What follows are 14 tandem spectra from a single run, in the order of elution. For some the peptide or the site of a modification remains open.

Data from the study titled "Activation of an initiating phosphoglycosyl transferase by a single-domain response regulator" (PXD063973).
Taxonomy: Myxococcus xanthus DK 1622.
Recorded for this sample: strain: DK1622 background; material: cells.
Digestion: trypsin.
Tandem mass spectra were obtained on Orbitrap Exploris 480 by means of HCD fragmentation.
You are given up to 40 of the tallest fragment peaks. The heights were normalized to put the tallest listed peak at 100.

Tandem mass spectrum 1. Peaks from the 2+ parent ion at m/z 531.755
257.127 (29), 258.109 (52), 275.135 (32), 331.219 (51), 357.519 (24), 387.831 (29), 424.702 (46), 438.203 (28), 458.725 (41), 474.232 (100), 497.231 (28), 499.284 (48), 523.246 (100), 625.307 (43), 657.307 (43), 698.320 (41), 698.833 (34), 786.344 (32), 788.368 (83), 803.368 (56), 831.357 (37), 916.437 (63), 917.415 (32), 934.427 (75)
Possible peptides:
- KMLDHYQQ: 0.98
Specificity: one end was not made by the enzyme
Marked peaks: y2 275.135 | y3 438.203 | y6 803.368 | y7 934.427 | b5 625.307 | b6 788.368 | b7 916.437 | b7^2 458.725 | y2-H2O 257.127 | y2-NH3 258.109 | y6-NH3 786.344 | prec-NH3^2 523.246

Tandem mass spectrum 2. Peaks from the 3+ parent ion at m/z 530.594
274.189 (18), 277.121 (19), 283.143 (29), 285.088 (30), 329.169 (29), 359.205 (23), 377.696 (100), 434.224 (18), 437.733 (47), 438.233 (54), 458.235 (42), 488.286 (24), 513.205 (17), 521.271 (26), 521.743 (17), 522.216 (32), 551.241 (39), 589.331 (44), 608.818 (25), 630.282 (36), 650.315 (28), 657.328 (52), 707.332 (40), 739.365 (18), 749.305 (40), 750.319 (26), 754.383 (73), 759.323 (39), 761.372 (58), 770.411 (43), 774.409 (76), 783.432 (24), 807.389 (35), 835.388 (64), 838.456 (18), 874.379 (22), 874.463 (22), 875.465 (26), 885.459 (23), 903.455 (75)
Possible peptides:
- RYAC[Carbamidomethyl]VGQPPEAANR as its M+1 isotope: 0.90
Marked peaks: y6 657.328 | y6^2 329.169 | y7 754.383 | y7^2 377.696 | b4 551.241 | b5 650.315 | b6 707.332 | b7 835.388 | a7 807.389

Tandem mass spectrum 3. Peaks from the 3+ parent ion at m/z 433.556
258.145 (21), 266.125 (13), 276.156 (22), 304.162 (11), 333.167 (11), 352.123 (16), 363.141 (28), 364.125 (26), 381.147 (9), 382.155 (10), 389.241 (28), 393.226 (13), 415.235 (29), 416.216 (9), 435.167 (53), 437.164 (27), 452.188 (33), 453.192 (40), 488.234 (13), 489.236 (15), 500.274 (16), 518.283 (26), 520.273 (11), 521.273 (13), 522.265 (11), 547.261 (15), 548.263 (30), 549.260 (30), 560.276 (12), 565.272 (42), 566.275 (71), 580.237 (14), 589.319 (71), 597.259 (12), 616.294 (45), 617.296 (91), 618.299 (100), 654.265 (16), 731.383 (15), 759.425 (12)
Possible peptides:
- N[Ammonia-loss]ADKQGLAELEK: 0.45
- NADKQ[Ammonia-loss]GLAELEK: 0.25
Marked peaks for the first candidate: y2 276.156 | y3 389.241 | y4 518.283 | y5 589.319 | y7 759.425 | b6 597.259 | y2-H2O 258.145 | y4-H2O 500.274 | b6-NH3 580.237

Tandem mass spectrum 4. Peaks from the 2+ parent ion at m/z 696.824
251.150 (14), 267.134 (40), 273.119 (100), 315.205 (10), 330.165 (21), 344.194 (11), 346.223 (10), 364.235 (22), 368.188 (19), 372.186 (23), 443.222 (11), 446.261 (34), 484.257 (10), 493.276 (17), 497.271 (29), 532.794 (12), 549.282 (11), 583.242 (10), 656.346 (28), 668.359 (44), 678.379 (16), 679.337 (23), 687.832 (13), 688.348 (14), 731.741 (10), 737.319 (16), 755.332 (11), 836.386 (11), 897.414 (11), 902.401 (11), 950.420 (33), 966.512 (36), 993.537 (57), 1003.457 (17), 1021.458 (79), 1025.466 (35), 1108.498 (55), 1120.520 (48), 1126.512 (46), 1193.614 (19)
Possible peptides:
- SGQVATDHTGATFT: 0.90
Specificity: one end was not made by the enzyme
Marked peaks: y2 267.134 | y9 950.420 | y10 1021.458 | y11 1120.520 | b3 273.119 | b4 372.186 | b5 443.222 | b9 897.414 | b11 1025.466 | b12 1126.512 | y10-H2O 1003.457 | b12-H2O 1108.498 | a4 344.194

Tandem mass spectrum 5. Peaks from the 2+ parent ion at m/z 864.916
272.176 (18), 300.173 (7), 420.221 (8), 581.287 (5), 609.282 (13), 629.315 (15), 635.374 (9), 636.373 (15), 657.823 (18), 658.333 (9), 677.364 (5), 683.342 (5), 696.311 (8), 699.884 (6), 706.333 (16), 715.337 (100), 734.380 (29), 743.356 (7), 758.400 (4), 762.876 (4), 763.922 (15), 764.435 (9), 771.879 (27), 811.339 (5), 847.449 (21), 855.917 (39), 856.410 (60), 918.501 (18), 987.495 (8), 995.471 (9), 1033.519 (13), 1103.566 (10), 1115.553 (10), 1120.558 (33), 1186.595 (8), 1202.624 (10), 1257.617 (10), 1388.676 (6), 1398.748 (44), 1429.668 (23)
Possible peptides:
- WLN[Deamidated]GHSDALGGTVSASR: 0.99
Marked peaks: y4 420.221 | y7 677.364 | y8 734.380 | y10 918.501 | y11 1033.519 | y12 1120.558 | y13 1257.617 | y13^2 629.315 | y14^2 657.823 | y15 1429.668 | y15^2 715.337 | y16^2 771.879 | b2 300.173 | b5 609.282 | b6 696.311 | b7 811.339 | b9 995.471 | y15-H2O^2 706.333 | y16-H2O^2 762.876 | a2 272.176 | a5 581.287 | prec-H2O^2 855.917 | prec-NH3^2 856.410

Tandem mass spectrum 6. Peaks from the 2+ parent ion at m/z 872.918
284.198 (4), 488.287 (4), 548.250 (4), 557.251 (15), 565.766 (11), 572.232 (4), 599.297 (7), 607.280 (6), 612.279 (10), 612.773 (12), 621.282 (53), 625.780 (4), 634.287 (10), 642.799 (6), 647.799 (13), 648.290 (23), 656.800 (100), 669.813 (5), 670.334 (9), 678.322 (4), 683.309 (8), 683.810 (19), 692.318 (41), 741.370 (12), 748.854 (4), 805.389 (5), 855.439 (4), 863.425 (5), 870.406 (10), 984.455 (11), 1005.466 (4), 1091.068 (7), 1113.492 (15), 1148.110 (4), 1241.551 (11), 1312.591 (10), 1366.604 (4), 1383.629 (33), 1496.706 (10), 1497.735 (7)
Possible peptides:
- SGVAHFAAENEQAAIVM: 0.99
Specificity: one end was not made by the enzyme
Marked peaks: b6 599.297 | b7 670.334 | b8 741.370 | b9 870.406 | b10 984.455 | b11 1113.492 | b11^2 557.251 | b12 1241.551 | b12^2 621.282 | b13 1312.591 | b13^2 656.800 | b14 1383.629 | b14^2 692.318 | b15 1496.706 | b15^2 748.854 | b11-H2O^2 548.250 | b12-H2O^2 612.279 | b12-NH3^2 612.773 | b13-H2O^2 647.799 | b13-NH3^2 648.290 | b14-NH3 1366.604 | b14-H2O^2 683.309 | b14-NH3^2 683.810 | internal AIV 284.198

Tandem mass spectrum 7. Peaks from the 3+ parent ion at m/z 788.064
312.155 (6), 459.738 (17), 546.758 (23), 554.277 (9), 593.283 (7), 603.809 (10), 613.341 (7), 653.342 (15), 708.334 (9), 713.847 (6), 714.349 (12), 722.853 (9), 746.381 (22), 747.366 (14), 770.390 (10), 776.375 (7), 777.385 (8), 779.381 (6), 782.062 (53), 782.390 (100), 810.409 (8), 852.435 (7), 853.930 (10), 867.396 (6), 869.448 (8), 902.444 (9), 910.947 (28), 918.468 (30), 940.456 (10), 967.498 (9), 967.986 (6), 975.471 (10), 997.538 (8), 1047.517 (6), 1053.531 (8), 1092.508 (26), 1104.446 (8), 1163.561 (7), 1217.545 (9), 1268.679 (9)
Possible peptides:
- QQGQKEAVPVDLEPLGNDQFK + a sodium ion in place of a proton (+21.982 Da) (site open): 0.40
Marked peaks: y6 708.334 | y8 918.468 | y8^2 459.738 | y13^2 747.366 | y19^2 1053.531 | b8 869.448 | b13^2 722.853 | b11-NH3 1163.561 | b13-H2O^2 713.847 | b13-NH3^2 714.349 | prec-H2O^3 782.062 | prec-NH3^3 782.390 | internal PVD 312.155

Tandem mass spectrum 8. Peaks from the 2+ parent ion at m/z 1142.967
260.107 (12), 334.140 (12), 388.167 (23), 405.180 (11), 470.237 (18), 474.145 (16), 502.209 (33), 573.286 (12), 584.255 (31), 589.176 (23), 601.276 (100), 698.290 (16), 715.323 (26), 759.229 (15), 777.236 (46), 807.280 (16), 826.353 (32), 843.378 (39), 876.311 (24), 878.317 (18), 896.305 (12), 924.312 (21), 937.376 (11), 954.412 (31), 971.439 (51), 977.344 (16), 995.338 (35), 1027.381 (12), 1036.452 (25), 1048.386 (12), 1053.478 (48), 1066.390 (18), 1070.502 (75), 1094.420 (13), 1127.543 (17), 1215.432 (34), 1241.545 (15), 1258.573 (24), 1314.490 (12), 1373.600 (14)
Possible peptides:
- MQQNVNQQVGMDGGDEDFAAM: 0.99
Specificity: one end was not made by the enzyme
Marked peaks: y10 1027.381 | y12 1215.432 | y13 1314.490 | b2 260.107 | b3 388.167 | b4 502.209 | b5 601.276 | b6 715.323 | b7 843.378 | b8 971.439 | b9 1070.502 | b10 1127.543 | b11 1258.573 | b12 1373.600 | b5-NH3 584.255 | b6-NH3 698.290 | b7-NH3 826.353 | b8-NH3 954.412 | b9-NH3 1053.478 | b11-NH3 1241.545 | a5 573.286 | internal DFA 334.140 | internal DFAA 405.180 | internal QQNV 470.237

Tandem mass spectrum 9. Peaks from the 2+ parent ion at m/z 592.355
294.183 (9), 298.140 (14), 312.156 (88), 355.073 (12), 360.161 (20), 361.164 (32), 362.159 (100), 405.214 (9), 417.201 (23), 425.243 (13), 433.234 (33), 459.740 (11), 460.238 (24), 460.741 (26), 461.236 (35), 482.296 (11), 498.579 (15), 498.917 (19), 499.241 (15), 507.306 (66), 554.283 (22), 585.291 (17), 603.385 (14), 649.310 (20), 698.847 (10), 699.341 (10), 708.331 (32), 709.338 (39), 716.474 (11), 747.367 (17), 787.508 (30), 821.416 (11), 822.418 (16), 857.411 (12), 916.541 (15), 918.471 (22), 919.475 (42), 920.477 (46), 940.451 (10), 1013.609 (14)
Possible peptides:
- VAPEALTLLTR: 0.99
Specificity: one end was not made by the enzyme
Marked peaks: y5 603.385 | y6 716.474 | y7 787.508 | y8 916.541 | y9 1013.609 | y9^2 507.306

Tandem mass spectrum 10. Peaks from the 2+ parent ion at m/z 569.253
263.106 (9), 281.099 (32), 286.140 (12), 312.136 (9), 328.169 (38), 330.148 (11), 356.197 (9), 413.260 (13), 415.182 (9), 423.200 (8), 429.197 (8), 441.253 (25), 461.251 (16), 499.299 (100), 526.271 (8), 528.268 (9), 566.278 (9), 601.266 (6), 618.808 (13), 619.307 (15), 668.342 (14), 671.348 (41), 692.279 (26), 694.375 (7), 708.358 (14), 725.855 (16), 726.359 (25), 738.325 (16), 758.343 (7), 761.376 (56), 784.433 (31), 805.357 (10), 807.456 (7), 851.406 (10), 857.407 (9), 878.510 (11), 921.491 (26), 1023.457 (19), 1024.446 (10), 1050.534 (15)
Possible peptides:
- IAVDEPTMMM: 0.70
Marked peaks: y2 281.099 | b5 528.268 | b7 726.359 | b8 857.407 | b7-H2O 708.358

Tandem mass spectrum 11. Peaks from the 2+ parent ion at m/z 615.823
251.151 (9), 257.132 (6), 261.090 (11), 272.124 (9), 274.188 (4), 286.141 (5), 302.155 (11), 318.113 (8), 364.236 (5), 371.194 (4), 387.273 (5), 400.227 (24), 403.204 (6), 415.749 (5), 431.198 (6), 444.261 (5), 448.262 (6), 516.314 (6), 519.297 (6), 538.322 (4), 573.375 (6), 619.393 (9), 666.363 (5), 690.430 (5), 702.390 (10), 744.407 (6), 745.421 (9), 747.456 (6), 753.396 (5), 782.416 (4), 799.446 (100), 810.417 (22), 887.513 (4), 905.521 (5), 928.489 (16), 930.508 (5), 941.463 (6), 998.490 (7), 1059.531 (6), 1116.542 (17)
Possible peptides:
- LGMEPWELVR as its M+1 isotope: 0.99
Marked peaks: y2 274.188 | y3 387.273 | y4 516.314 | y5 702.390 | y6 799.446 | y6^2 400.227 | y7 928.489 | y8 1059.531 | y9 1116.542 | b3 302.155 | b4 431.198 | y6-NH3 782.416 | a4 403.204 | internal ME 261.090 | internal GME 318.113

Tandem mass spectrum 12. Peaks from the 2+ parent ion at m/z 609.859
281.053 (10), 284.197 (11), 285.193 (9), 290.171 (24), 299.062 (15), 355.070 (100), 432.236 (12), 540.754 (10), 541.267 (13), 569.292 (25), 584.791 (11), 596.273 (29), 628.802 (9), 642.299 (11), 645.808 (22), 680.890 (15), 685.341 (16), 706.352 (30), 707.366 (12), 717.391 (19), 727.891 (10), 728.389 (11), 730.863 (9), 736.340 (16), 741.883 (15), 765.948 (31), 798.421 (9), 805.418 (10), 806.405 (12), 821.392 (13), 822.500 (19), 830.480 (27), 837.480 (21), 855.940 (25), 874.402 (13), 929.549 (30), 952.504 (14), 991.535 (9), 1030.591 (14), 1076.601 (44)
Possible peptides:
- KLFAQELVTGL: 0.75
Marked peaks: y3 290.171 | b6 717.391 | b7 830.480 | b8 929.549 | b9 1030.591

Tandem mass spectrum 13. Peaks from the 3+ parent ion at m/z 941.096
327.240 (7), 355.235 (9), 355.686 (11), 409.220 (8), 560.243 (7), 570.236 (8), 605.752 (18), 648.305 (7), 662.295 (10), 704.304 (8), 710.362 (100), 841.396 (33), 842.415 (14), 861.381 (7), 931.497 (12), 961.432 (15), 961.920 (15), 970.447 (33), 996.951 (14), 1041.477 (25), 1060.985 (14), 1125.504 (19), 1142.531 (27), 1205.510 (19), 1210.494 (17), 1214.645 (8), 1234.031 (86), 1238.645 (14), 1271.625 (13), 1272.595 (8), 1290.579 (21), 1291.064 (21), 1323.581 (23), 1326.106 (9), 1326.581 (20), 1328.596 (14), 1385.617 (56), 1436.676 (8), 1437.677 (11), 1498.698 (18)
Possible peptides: not identified

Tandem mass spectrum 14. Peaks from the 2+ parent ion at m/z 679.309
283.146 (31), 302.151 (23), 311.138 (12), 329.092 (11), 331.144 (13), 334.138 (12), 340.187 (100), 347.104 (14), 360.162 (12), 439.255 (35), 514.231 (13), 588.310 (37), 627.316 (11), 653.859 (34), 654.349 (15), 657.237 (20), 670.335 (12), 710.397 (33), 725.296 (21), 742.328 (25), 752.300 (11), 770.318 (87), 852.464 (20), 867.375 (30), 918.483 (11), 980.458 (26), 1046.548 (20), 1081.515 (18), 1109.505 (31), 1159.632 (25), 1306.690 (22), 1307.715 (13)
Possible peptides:
- YFEGC[Carbamidomethyl]LPIEVM: 0.99
Specificity: one end was not made by the enzyme
Marked peaks: y5 588.310 | b2 311.138 | b5 657.237 | b6 770.318 | b7 867.375 | b8 980.458 | b9 1109.505 | y3-H2O 360.162 | b6-H2O 752.300 | a2 283.146 | a6 742.328 | internal EGC[Carbamidomethyl]-H2O 329.092 | internal GC[Carbamidomethyl]L 331.144 | internal PIE 340.187 | internal EGC[Carbamidomethyl] 347.104 | internal PIEV 439.255